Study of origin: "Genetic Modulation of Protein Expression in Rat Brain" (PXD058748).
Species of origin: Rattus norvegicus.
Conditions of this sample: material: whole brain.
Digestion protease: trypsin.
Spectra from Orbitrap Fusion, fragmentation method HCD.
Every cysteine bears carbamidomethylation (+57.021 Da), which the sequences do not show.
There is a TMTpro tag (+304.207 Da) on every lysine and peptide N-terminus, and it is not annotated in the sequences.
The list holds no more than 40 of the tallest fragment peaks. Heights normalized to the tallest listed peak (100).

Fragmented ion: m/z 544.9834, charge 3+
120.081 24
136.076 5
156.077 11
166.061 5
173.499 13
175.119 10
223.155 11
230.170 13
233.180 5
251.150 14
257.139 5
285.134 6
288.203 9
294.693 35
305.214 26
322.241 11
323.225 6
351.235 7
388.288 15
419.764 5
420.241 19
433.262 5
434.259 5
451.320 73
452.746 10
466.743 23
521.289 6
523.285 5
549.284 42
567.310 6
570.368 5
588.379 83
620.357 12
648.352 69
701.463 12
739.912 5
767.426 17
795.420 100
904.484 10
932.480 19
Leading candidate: DEVFHIHK [0.99]
Modifications: only the fixed ones; Calculated mass: 1631.9281 Da; Precursor mass error: +0.2 ppm; Backbone bonds with an ion: 7 of 7; Protein match: Nck-associated protein 1 (Nckap1, P55161); Position in protein: 298-305; Order not fixed by the main ion series: none
Peaks accounted for:
120.08 → imm(F)
223.16 → internal HI-CO
251.15 → internal HI
257.14 → internal FH-CO
285.13 → internal FH
294.69 → y2++
305.21 → whole tag
351.24 → y3++
419.76 → y4++
420.24 → b1
451.32 → y1
466.74 → b5++
521.29 → a2
523.29 → b6++
549.28 → b2
570.37 → y2-H2O
588.38 → y2
620.36 → a3
648.35 → b3
701.46 → y3
767.43 → a4
795.42 → b4
904.48 → a5
932.48 → b5